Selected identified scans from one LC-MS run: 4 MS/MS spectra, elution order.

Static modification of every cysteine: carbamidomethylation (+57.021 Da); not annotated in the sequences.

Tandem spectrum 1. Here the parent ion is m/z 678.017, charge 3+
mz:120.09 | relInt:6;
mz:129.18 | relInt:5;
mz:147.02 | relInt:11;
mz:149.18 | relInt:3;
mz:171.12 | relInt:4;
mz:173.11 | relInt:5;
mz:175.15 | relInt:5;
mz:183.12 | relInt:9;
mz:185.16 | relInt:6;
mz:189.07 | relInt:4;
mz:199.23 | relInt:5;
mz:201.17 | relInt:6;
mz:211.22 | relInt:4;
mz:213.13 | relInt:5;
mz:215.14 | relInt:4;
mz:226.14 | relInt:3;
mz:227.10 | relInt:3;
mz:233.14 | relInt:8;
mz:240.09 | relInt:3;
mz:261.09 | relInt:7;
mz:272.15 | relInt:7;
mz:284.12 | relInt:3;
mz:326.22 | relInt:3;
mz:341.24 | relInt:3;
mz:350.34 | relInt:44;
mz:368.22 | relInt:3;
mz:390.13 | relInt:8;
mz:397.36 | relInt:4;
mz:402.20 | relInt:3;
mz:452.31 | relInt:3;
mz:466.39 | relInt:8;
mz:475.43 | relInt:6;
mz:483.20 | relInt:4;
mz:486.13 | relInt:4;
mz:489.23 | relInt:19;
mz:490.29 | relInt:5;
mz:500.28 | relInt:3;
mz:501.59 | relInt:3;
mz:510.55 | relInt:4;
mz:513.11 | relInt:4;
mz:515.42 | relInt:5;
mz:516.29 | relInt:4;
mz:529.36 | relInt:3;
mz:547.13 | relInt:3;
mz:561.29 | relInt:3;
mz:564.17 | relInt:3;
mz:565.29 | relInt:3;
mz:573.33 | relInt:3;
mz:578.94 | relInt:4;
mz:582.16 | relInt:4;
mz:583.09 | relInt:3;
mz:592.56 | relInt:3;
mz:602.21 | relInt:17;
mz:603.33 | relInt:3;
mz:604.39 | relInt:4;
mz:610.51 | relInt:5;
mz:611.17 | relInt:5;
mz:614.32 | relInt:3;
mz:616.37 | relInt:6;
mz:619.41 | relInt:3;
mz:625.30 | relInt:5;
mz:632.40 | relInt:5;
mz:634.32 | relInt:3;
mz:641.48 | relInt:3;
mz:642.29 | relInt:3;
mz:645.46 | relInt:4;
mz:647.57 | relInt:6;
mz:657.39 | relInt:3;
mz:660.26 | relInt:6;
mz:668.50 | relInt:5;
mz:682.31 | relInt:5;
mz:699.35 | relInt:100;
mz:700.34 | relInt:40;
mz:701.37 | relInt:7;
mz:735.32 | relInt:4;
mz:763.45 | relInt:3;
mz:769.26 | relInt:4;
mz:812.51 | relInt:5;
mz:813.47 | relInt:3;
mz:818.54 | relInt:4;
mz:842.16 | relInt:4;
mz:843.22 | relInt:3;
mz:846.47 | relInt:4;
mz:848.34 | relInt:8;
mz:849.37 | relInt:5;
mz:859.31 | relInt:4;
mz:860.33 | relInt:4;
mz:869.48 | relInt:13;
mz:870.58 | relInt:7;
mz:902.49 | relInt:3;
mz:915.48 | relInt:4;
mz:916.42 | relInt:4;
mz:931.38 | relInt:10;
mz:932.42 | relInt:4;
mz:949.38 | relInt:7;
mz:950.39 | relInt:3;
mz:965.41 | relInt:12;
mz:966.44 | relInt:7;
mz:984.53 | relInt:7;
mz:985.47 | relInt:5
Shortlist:
1) STEKCELTVDGLPLSLNR (confidence 99%)
Formula: C85H146N24O31S; Explained intensity: 44%
Identified fragments: 175.15 [y1+], 402.20 [y3+], 489.23 [y4+], 699.35 [y6+], 350.34 [y6++], 812.51 [y7+], 869.48 [y8+], 984.53 [y9+], 189.07 [b2+], 735.32 [b6+], 848.34 [b7+], 949.38 [b8+], 931.38 [b8-H2O+], 490.29 [y4+ isotope], 700.34 [y6+ isotope], 813.47 [y7+ isotope], 849.37 [b7+ isotope], 870.58 [y8+ isotope], 950.39 [b8+ isotope], 985.47 [y9+ isotope]

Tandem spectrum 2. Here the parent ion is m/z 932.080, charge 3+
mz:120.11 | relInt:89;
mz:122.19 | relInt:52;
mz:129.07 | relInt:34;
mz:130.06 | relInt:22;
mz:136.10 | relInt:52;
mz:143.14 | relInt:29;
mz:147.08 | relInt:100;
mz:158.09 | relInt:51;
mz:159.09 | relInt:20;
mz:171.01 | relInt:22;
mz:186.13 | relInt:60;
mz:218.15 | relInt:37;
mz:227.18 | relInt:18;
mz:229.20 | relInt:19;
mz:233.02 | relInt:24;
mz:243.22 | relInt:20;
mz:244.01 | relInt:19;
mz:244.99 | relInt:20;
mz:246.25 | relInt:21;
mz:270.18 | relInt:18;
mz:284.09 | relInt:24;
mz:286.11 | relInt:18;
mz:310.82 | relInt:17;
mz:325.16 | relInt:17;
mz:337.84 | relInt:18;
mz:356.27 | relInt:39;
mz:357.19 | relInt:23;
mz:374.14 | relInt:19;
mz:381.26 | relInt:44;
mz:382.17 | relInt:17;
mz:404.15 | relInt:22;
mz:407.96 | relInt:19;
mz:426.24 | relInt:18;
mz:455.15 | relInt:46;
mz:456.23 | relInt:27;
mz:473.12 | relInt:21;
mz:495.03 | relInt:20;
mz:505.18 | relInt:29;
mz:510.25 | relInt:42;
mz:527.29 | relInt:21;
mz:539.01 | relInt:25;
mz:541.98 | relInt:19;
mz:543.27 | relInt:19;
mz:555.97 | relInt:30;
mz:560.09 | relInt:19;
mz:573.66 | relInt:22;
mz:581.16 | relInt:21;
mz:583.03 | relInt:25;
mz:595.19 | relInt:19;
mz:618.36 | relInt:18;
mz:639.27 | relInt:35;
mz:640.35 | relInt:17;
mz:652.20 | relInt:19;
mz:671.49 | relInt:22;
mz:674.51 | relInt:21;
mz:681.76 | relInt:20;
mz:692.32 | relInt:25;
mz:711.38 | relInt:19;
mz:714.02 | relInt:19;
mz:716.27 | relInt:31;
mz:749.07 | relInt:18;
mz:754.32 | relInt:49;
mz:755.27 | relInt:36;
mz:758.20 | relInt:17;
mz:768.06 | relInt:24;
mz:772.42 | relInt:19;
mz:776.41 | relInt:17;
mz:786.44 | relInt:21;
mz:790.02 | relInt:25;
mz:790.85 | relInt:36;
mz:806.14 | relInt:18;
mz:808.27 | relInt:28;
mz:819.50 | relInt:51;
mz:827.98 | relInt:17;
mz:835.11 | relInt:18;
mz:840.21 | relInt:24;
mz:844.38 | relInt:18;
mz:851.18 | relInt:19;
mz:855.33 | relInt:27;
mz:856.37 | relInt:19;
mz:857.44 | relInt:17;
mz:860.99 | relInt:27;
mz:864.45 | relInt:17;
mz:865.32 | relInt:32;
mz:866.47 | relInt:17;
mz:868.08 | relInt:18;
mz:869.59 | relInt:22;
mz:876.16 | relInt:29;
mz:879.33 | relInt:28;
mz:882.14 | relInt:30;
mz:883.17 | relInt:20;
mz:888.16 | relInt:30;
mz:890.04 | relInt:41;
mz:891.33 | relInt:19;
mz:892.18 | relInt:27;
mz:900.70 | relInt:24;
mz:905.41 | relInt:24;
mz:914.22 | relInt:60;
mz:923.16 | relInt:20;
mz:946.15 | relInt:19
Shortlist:
1) NASTVSSNEYEFIELNNQDEEYAK (confidence 99%)
Formula: C119H176N30O48; Explained intensity: 26%
Identified fragments: 147.08 [y1+], 218.15 [y2+], 381.26 [y3+], 510.25 [y4+], 639.27 [y5+], 754.32 [y6+], 555.97 [y9++], 186.13 [b2+], 374.14 [b4+], 786.44 [b14++], 129.07 [y1-H2O+], 543.27 [b6-NH3+], 158.09 [a2+], 120.11 [immonium F], 136.10 [immonium Y], 640.35 [y5+ isotope]

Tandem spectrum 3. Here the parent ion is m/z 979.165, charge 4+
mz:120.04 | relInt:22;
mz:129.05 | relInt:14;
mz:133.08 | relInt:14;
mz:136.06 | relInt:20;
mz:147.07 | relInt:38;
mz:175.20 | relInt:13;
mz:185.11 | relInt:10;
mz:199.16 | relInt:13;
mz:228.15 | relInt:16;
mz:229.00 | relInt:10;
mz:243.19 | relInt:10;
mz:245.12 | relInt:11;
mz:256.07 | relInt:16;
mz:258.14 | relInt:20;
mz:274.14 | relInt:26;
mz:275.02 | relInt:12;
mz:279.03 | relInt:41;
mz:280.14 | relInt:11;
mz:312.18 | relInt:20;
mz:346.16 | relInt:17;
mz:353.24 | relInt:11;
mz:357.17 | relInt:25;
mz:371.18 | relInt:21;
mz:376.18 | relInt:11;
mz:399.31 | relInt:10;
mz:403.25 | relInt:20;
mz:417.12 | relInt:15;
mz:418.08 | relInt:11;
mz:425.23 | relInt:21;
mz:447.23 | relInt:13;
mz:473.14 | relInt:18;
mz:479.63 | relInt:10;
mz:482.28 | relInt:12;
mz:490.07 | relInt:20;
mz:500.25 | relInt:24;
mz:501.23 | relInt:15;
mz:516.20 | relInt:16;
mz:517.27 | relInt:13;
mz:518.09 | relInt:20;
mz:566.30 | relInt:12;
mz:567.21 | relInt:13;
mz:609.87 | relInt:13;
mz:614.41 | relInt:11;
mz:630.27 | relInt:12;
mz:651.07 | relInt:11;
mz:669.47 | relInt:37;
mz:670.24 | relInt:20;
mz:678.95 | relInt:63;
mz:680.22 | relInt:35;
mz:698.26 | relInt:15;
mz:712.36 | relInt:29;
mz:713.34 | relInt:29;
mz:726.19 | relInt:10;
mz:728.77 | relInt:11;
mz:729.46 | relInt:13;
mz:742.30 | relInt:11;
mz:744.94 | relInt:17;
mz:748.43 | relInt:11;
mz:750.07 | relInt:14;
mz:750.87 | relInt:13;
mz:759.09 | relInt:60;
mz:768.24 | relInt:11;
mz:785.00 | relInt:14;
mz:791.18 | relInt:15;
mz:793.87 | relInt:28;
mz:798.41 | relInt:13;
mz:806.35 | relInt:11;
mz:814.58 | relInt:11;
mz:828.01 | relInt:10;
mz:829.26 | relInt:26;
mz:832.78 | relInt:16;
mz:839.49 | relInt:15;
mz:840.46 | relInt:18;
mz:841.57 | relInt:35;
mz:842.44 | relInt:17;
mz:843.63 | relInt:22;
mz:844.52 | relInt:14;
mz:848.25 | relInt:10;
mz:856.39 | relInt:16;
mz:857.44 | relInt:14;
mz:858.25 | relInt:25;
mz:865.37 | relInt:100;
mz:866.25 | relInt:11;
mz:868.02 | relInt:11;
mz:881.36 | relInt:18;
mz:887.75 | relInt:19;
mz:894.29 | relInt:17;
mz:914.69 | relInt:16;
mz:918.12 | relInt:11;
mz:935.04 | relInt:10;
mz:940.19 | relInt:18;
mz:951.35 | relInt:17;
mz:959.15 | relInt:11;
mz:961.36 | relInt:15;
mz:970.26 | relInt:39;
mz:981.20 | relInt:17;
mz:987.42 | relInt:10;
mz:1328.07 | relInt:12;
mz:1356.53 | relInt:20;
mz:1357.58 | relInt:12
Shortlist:
1) DGTFNYSPDVYCTKYDEATGLCPEGDECPFLHR (confidence 99%)
Formula: C169H241N43O59S3; Explained intensity: 28%
Identified fragments: 175.20 [y1+], 312.18 [y2+], 425.23 [y3+], 669.47 [y5+], 1356.53 [y11+], 678.95 [y11++], 759.09 [y12++], 274.14 [b3+], 698.26 [b6+], 256.07 [b3-H2O+], 680.22 [b6-H2O+], 768.24 [b7-NH3+], 865.37 [b8-NH3+], 630.27 [y10++ or b11++], 1328.07 [y22++ or b23++], 120.04 [immonium F], 136.06 [immonium Y], 866.25 [b8-NH3+ isotope], 1357.58 [y11+ isotope]

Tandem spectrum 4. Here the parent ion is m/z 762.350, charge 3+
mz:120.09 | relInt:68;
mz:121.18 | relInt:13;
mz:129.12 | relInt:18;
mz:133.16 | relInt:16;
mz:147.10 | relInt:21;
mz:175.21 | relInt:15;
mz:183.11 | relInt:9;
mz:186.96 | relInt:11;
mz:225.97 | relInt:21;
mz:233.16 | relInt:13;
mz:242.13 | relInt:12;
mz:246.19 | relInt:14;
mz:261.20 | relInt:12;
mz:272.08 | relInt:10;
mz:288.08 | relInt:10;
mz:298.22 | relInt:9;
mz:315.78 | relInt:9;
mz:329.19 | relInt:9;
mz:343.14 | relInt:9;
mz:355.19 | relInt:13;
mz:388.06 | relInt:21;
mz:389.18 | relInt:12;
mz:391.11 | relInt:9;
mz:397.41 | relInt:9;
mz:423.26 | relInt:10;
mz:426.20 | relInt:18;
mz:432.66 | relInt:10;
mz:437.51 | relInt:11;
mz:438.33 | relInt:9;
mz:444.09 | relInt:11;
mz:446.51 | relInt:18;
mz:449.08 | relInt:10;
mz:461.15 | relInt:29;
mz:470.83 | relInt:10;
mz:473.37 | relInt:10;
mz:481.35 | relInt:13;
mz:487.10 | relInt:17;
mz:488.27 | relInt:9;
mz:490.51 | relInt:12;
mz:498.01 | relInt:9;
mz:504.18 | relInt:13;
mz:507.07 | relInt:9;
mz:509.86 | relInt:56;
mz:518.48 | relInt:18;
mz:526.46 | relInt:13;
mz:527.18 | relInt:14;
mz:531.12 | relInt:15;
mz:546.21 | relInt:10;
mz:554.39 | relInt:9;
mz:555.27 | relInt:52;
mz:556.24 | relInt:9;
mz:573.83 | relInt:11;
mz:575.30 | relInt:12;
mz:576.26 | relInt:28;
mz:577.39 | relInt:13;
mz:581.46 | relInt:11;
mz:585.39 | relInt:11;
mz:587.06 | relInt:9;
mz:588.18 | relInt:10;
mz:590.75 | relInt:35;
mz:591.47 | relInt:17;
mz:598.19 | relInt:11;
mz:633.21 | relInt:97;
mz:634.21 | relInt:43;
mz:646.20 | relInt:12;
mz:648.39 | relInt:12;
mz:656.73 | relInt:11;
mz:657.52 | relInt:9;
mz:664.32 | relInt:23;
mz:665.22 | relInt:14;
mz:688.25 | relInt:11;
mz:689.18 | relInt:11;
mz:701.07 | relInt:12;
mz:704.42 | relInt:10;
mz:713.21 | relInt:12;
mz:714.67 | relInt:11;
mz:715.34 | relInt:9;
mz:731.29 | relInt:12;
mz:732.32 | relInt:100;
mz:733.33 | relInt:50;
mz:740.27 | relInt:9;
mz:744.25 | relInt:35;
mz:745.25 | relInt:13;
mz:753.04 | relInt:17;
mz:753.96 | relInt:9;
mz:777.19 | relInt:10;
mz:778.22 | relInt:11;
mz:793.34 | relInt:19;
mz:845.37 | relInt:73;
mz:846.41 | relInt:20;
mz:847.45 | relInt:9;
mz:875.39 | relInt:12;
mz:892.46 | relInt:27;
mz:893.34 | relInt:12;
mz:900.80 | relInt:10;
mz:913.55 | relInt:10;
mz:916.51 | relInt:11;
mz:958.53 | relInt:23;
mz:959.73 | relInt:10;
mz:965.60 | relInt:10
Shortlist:
1) QM(+15.99)EVCEVCGAFLIVGDAQSR (confidence 99%)
Formula: C94H153N27O33S3; Explained intensity: 42%
Identified fragments: 175.21 [y1+], 461.15 [y4+], 576.26 [y5+], 633.21 [y6+], 732.32 [y7+], 845.37 [y8+], 958.53 [y9+], 504.18 [b4+], 793.34 [b6+], 892.46 [b7+], 555.27 [b9++], 590.75 [b10++], 664.32 [b5+ or b11++], 120.09 [immonium F], 577.39 [y5+ isotope], 634.21 [y6+ isotope], 733.33 [y7+ isotope], 846.41 [y8+ isotope], 893.34 [b7+ isotope]

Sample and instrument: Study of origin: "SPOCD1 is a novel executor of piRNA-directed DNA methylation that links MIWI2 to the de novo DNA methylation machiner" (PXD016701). Species: Mus musculus. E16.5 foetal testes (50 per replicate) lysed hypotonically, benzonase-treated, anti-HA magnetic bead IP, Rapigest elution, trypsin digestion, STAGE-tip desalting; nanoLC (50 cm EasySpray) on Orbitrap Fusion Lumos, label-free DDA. Conditions of this sample: material: foetal testis; time: embryonic day 16.5; genotype: wild type; treatment: benzonase; extract: anti-HA immunoprecipitation. Digestion enzyme: trypsin. Spectra were recorded on Orbitrap Fusion Lumos using HCD fragmentation. Low-resolution MS/MS; allow 0.5 m/z on fragment masses.